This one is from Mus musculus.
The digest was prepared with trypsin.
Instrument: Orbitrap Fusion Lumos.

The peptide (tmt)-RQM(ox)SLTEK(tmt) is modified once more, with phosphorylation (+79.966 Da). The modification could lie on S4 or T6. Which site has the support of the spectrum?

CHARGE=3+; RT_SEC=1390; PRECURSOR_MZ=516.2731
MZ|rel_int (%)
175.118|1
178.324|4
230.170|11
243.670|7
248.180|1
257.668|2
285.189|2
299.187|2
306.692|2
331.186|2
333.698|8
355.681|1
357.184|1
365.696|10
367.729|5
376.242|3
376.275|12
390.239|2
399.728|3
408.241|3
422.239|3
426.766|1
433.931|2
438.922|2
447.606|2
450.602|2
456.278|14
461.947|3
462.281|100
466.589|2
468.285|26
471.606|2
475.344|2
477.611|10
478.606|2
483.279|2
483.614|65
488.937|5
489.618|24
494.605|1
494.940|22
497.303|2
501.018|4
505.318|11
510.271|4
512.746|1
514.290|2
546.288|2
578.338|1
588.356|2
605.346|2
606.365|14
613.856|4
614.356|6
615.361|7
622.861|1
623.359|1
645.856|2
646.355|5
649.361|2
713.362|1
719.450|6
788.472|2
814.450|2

Localized to S4: (tmt)-RQM(ox)S(ph)LTEK(tmt). The modification must be on S4, not on T6, to fit y3 at 606.365 and y4 at 719.450.

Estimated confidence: very strong, 99%
Peak assignments: {"tag ion": 230.17, "b2 2+": 257.67, "b3 2+": 331.19, "b4-H3PO4 2+": 365.70, "y1": 376.28, "b5-H3PO4 2+": 422.24, "precursor-H3PO4 3+": 483.61, "precursor-CH4SO 3+": 494.94, "b2-NH3": 497.30, "y2": 505.32, "precursor-H2O 3+": 510.27, "b6-H2O 2+": 512.75, "y3-H2O": 588.36, "y3": 606.37, "y4": 719.45, "y5-H3PO4": 788.47}